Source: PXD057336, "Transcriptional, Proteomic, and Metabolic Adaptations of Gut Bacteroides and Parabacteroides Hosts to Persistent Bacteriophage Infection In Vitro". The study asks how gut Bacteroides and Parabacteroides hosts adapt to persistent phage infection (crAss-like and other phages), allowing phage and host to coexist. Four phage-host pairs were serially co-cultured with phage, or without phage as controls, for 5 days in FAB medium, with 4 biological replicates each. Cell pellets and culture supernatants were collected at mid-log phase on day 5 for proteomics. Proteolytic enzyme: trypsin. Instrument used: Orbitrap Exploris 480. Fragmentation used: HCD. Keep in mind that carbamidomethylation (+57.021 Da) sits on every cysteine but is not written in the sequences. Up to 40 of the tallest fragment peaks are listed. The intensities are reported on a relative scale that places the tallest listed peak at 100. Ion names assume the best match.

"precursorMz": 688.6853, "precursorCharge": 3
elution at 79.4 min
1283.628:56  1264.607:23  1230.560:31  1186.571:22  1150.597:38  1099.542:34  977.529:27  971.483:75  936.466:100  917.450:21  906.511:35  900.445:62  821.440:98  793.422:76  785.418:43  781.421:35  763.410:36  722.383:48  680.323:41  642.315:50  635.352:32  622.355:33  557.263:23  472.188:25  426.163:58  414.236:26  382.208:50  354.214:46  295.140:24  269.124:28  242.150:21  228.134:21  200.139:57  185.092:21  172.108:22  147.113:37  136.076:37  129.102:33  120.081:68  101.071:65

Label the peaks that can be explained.
- 147.113: y1 +K
- 622.355: y5
- 785.418: y6 +Y
- 900.445: y7 +D
- 971.483: y8 +A
- 1099.542: y9 +Q
- 1186.571: y10 +S
- 1283.628: y11 +P
- 642.315: y11^2
- 269.124: b4
- 382.208: b5 +L
- 781.421: b9
- 129.102: y1-18
- 635.352: b8-18
- 763.410: b9-18
- 354.214: a5
- 185.092: internal PS
- 228.134: internal GLG
- 242.150: internal IQ
- 426.163: internal DYF
- 101.071: Imm-Q
- 120.081: Imm-F
- 136.076: Imm-Y

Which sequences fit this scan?
1) GGPGLGTIQPSQADYFQTVK | 99%

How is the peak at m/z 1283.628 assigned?
At m/z 1283.628 the ion is y11, which denotes the last 11 residues (PSQADYFQTVK), charge 1+.

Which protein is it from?
Ketoisovalerate oxidoreductase subunit vorB (BT_0331, Q8AAY1, Bacteroides thetaiotaomicron), residues 46 to 65; it is shared, with other genes numbering 9.

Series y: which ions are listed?
y1, y5, y6, y7, y8, y9, y10 and y11.

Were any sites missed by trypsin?
Missed cleavages: none.